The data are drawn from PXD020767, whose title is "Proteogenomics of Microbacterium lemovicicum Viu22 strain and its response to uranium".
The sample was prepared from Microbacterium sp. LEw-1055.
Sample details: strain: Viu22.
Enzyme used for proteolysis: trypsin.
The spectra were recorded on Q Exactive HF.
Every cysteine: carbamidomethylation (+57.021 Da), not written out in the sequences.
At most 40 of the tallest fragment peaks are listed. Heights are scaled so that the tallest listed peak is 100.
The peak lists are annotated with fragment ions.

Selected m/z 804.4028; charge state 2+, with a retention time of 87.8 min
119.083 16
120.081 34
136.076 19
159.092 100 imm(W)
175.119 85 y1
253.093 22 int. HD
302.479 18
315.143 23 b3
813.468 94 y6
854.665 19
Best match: AGWVEHDPLEIWR - good, 90%
PTMs: none
Molecular formula: C75H106N20O20
Mass error: +1.1 ppm
Explained intensity: 75%
Backbone bonds with an ion: 3 of 12
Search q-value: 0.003
Measured neutral mass: 1606.791 Da